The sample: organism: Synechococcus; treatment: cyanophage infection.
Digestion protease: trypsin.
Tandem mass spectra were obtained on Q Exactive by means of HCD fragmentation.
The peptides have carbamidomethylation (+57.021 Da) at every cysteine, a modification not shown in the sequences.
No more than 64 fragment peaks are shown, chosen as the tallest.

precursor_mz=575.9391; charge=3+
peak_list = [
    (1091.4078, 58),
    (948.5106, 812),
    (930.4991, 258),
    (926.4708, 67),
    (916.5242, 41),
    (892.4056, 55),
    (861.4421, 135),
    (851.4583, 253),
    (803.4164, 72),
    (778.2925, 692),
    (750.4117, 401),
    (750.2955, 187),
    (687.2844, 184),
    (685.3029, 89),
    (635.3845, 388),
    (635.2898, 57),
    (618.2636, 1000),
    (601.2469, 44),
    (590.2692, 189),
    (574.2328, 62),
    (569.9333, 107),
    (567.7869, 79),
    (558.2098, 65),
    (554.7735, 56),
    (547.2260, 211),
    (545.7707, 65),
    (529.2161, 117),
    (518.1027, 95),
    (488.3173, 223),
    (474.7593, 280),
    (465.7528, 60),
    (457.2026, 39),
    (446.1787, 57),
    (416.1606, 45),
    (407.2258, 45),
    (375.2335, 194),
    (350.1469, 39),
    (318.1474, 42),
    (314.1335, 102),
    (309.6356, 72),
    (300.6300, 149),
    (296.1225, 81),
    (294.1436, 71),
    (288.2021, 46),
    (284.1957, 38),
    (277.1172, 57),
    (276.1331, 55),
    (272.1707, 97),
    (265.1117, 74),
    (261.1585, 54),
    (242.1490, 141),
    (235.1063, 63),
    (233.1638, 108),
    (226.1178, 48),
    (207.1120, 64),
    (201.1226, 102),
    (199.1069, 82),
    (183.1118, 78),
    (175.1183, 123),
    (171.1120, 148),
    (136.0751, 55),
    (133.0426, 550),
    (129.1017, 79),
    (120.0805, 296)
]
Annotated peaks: imm(F) at 120.0805, imm(C(cam)) at 133.0426, internal PT-CO at 171.1120, y1 at 175.1183, internal LS-H2O at 183.1118, internal PT at 199.1069, internal LS at 201.1226, internal FL-CO at 233.1638, internal FL at 261.1585, b4-H2O++ at 265.1117, y2 at 288.2021, internal PTD-H2O at 296.1225, b5-H2O++ at 300.6300, b5++ at 309.6356, internal PTD at 314.1335, y3 at 375.2335, b3 at 446.1787, y8-H2O++ at 465.7528, y8++ at 474.7593, y4 at 488.3173, b4-H2O at 529.2161, y9-H2O++ at 545.7707, b4 at 547.2260, y9++ at 554.7735, parent-H2O+++ at 569.9333, a5 at 590.2692, b5 at 618.2636, y5 at 635.3845, a6 at 750.2955, y6 at 750.4117, b6 at 778.2925, y7 at 851.4583, y8-H2O at 930.4991, y8 at 948.5106
Peptide call: RCETACPTDFLSIR - firm
Mods: only the fixed ones
Theoretical neutral mass: 1724.7974 Da
Bond coverage: 11 of 13
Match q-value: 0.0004
Measured neutral mass: 1724.795 Da
Order not shown by the fragments: R1-E3